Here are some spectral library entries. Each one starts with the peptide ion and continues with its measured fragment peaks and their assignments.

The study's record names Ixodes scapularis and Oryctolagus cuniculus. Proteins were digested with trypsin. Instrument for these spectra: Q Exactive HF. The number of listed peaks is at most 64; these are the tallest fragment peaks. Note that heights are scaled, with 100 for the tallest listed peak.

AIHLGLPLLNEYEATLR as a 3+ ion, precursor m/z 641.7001
133.087 62
136.077 58 Imm-Y
157.135 7 a2
159.093 8
175.120 32 y1
177.113 22
183.150 21 internal LP-CO
199.182 60 internal LL-CO
203.140 37
211.146 22 internal LP
216.099 8 internal NE-CO
219.078 70
226.084 8 internal NE-H2O
227.177 42 internal LL
242.152 29
244.094 8 internal NE
263.105 16
283.176 9
294.183 10 b6-H2O++
308.094 9
313.189 25
322.188 19 b3
337.724 17
351.721 37 b7++
355.235 37
371.228 8
389.250 8 y3
396.221 8
421.259 19 internal IHLG
460.290 58 y4
492.296 26 b5
563.297 32
577.385 17 a6
579.354 8
589.335 100 y5
596.381 20
605.381 68 b6
651.386 24
681.440 8
702.440 20 b7
706.427 7
707.416 10
716.442 16
724.437 17
752.393 85 y6
764.479 9
777.471 8
778.458 18
815.520 52 b8
873.427 8
881.443 24 y7
883.568 17
926.568 9
928.597 17 b9
944.469 18
961.506 8
978.449 18 y8-NH3
995.484 54 y8
1006.586 17
1007.575 8
1091.530 8 y9-NH3
1108.555 8 y9
1109.570 8
1124.564 10
Conf.: 99%